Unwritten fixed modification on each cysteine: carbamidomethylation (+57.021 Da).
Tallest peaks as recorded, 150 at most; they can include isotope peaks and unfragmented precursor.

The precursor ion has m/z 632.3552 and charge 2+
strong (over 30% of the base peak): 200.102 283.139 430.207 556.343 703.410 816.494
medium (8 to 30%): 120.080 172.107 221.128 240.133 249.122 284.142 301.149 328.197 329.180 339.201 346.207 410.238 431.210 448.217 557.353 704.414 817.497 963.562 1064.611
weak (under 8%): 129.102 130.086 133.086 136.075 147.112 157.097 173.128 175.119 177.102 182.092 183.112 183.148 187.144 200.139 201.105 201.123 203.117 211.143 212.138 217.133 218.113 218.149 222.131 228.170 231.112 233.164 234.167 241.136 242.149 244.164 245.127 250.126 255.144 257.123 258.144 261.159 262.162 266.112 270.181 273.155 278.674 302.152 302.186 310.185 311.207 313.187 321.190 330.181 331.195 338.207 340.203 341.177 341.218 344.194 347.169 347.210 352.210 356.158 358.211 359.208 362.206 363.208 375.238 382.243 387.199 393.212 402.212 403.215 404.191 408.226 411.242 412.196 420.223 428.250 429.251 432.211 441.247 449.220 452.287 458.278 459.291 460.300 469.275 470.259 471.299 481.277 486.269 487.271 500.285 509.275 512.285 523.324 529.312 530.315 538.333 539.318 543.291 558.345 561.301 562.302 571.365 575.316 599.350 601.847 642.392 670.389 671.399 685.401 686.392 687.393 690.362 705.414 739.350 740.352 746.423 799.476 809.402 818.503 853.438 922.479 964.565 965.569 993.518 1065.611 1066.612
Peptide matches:
  [Carbamyl]-GVTFLFPIQAK: 0.99
Formula: C61H94N14O15
Protein: Nucleolar RNA helicase 2 (DDX21, Q9NR30)
Organism: Homo sapiens
Interpreted peaks: y1+ (147.11), y2+ (218.15), y3+ (346.21), y4+ (459.29), y5+ (556.34), y5++ (278.67), y6+ (703.41), y6++ (352.21), y7+ (816.49), y8+ (963.56), y9+ (1064.61), b2+ (200.10), b3+ (301.15), b4+ (448.22), b5+ (561.30), y1-H2O+ (129.10), y1-NH3+ (130.09), y2-H2O+ (200.14), y2-NH3+ (201.12), y3-H2O+ (328.20), y3-NH3+ (329.18), y5-NH3+ (539.32), b2-H2O+ (182.09), b3-H2O+ (283.14), b4-H2O+ (430.21), b5-H2O+ (543.29), b6-H2O+ (690.36), a2+ (172.11), a3+ (273.16), a4+ (420.22), internal-PI-CO (183.15), internal-PI (211.14), internal-FP-CO (217.13), internal-TF-CO (221.13), internal-TF-H2O (231.11), internal-FL-CO (233.16), internal-IQ (242.15), internal-FP (245.13), internal-TF (249.12), internal-FL (261.16), internal-IQA (313.19), internal-PIQ (339.20), internal-TFL-H2O (344.19), internal-LFP (358.21), internal-TFL (362.21), internal-FLF (408.23), internal-PIQA (410.24), internal-FPIQ (486.27), internal-TFLF (509.28), F immonium (120.08), b2+ M+1 (201.11), internal-TF-CO M+1 (222.13), internal-FL-CO M+1 (234.17), internal-TF M+1 (250.13), internal-FL M+1 (262.16), b3-H2O+ M+1 (284.14), b3+ M+1 (302.15), y3-NH3+ M+1 (330.18), internal-PIQ M+1 (340.20), y3+ M+1 (347.21), internal-TFL M+1 (363.21), internal-PIQA M+1 (411.24), b4-H2O+ M+1 (431.21), b4-H2O+ M+2 (432.21), b4+ M+1 (449.22), internal-FPIQ M+1 (487.27), b5+ M+1 (562.30), y6+ M+1 (704.41), y6+ M+2 (705.41), y7+ M+1 (817.50), y7+ M+2 (818.50), y8+ M+1 (964.57), y8+ M+2 (965.57), y9+ M+1 (1065.61), y9+ M+2 (1066.61)

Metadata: Species of origin: Homo sapiens. Enzyme: trypsin. Ion dissociation was performed by HCD.